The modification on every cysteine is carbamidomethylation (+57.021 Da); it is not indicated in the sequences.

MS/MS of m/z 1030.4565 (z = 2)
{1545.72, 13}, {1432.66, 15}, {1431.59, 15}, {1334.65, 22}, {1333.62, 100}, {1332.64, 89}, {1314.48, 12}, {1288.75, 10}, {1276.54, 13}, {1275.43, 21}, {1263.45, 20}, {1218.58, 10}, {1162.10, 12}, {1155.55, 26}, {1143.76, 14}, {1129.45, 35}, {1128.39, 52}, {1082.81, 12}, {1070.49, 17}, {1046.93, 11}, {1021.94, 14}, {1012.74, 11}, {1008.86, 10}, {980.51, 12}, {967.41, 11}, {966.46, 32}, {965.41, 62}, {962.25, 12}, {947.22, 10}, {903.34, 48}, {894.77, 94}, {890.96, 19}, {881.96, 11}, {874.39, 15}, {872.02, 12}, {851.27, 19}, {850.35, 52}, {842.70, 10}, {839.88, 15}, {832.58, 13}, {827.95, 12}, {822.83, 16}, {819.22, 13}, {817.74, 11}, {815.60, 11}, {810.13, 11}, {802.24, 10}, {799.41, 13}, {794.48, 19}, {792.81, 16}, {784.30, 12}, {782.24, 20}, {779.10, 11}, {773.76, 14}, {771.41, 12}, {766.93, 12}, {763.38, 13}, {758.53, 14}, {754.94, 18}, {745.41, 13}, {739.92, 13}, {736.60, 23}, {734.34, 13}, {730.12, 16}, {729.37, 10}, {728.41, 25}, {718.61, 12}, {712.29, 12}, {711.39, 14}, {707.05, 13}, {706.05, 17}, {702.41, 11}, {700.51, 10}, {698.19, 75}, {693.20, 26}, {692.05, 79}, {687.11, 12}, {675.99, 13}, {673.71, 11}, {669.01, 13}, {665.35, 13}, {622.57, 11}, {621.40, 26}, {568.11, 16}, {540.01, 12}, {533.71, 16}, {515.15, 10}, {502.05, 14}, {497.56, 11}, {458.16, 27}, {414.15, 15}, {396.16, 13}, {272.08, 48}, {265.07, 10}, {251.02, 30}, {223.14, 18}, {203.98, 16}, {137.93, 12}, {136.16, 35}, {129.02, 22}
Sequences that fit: {"SYYTNVGFYN(deam)SAAYGEPR": "99%"}
Mods: deamidation on N10
Elemental formula: C94H126N22O31
Monoisotopic mass: 2058.8959 Da
Cleavages seen: 12 of 17
Observed mass: 2058.898 Da
Fragment matches: 1332.64 = y12, 965.41 = y9, 1128.39 = y10, 850.35 = y8, 272.08 = y2, 1129.45 = y10 isotope, 136.16 = imm Y, 966.46 = y9 isotope, 251.02 = b2, 458.16 = y4, 1275.43 = y11, 851.27 = y8 isotope, 223.14 = a2, 1432.66 = y13 isotope, 1431.59 = y13, 414.15 = b3, 763.38 = y7, 1545.72 = y14, 1276.54 = y11 isotope, 396.16 = b3-H2O, 1314.48 = y12-H2O, 515.15 = b4

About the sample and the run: Cleavage enzyme: trypsin. Instrument = Orbitrap Fusion; fragmentation = HCD. The fragment scans are low resolution (about ±0.5 m/z).